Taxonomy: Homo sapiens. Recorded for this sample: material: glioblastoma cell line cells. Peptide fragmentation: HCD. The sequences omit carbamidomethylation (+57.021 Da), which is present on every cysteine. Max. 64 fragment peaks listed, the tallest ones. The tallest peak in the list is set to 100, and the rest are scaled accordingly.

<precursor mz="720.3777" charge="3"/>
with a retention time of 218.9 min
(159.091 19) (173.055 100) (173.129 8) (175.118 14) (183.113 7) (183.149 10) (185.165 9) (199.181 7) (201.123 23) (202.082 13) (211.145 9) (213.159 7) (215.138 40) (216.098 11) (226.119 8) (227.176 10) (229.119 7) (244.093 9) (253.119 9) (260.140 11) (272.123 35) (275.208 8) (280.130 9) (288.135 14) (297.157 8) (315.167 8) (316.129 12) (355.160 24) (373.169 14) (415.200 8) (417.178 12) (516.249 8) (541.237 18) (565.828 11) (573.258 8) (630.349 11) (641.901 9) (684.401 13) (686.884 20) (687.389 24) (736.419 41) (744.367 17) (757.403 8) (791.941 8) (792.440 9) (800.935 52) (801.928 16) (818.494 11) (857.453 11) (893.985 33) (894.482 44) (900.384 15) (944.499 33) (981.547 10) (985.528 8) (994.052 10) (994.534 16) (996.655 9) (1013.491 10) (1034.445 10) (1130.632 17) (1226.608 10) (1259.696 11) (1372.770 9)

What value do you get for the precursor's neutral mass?
Subtract 1.00728 from the m/z and multiply the result by 3: 2158.111 Da.

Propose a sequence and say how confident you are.
[Carbamyl]-EVTWEVLEGEVEKEALKK
Confidence in the match: 0.99
Other possibilities: nothing close

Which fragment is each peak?
159.091: W immonium; 173.055: b(1); 173.129: int(VT-CO); 183.113: int(VT-H2O); 185.165: int(VL-CO); 201.123: int(VT); 213.159: int(VL); 229.119: int(EV); 260.140: int(TW-CO); 272.123: b(2); 275.208: y(2); 288.135: int(TW); 316.129: int(WE); 355.160: b(3)-H2O; 373.169: b(3); 415.200: int(WEV); 417.178: int(TWE); 541.237: b(4)-H2O; 565.828: y(10)^2; 630.349: y(11)^2; 686.884: y(12)^2; 687.389: y(12)^2 iso1; 736.419: y(13)^2; 791.941: y(14)-H2O^2; 792.440: y(14)-NH3^2; 800.935: y(14)^2; 893.985: y(15)^2; 894.482: y(15)^2 iso1; 944.499: y(16)^2; 985.528: y(17)-NH3^2; 994.052: y(17)^2; 1130.632: y(10); 1259.696: y(11); 1372.770: y(12)